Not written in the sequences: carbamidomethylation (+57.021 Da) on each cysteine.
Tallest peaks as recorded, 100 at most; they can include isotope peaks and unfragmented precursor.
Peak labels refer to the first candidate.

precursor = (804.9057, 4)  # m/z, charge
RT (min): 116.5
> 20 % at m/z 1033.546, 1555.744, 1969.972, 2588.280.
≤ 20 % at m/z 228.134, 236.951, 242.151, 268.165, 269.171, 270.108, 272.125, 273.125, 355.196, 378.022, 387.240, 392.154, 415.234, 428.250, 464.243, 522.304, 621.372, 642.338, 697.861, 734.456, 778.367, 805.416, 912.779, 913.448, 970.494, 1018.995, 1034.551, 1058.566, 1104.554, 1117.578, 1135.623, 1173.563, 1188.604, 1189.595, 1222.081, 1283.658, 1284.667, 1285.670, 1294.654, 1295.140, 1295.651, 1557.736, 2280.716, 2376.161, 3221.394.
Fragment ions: 1033.546 (y_9); 2376.161 (y_21); 1188.604 (y_21²⁺); 2588.280 (y_23 +PD); 1294.654 (y_23²⁺); 970.494 (b_18²⁺); 464.243 (b_5-H2O); 228.134 (internal-GLG); 268.165 (internal-PVA); 270.108 (internal-PDG); 415.234 (internal-PVAF); 269.171 (internal-PVA+i); 1034.551 (y_9+i)
Ranking:
1. DVPVAFPDGLGLVTICEREDPRDAFVSNK, 60%
Neutral mass: 3215.594 Da

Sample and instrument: The sample was obtained from Salmonella enterica subsp. enterica serovar Typhimurium str. 14028S. Sample conditions: strain: 14028s (NCTC 12023); genotype: wild type; material: whole cell lysate; treatment: growth temperature 20 °C; medium: LB medium. Proteins were digested with trypsin. Instrument = Q Exactive.